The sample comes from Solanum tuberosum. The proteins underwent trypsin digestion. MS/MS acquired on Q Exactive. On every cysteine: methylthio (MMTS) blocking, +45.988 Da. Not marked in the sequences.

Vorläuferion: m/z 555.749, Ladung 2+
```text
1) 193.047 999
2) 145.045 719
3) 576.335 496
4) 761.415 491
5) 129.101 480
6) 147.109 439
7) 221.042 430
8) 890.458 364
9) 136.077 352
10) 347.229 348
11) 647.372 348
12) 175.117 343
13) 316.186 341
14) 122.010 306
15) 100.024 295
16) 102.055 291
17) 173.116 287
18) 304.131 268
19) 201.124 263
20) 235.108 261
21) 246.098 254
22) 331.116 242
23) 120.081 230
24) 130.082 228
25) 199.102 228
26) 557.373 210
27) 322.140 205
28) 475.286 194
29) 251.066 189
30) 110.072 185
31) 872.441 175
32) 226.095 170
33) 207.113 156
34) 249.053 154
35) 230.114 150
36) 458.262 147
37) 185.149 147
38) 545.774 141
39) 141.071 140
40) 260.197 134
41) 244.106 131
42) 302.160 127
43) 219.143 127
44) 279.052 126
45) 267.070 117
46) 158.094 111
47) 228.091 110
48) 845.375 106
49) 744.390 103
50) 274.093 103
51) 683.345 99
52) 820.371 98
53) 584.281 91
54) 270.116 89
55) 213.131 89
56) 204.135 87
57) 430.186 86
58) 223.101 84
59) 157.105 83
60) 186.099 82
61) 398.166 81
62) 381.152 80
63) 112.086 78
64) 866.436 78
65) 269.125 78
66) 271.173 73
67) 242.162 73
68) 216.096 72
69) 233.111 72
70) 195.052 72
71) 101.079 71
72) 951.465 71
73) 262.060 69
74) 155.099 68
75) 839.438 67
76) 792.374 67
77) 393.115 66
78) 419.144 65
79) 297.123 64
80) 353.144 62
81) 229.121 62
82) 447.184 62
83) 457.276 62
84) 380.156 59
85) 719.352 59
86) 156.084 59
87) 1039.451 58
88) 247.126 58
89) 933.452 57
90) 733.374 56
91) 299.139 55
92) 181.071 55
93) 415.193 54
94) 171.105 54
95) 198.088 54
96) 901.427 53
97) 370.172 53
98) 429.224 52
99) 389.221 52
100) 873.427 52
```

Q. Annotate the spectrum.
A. 102.06: imm(E), 129.10: y(1)-H2O, 193.05: a(2), 221.04: b(2), 260.20: y(2), 347.23: y(3), 415.19: int. NATQ, 457.28: y(4)-H2O, 458.26: y(4)-NH3, 475.29: y(4), 576.34: y(5), 647.37: y(6), 744.39: y(7)-NH3, 761.42: y(7), 872.44: y(8)-H2O, 873.43: y(8)-NH3, 890.46: y(8), 1039.45: y(9)

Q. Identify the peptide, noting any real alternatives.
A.
#1 ACENATQSLK (prob. 0.99)

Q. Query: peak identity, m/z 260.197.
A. Identity of m/z 260.197: y(2) - the last 2 residues (LK), charge 1+.

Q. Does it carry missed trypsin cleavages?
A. Count: 0.

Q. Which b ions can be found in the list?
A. b2.

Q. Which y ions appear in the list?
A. y2, y3, y4, y5, y6, y7, y8 and y9.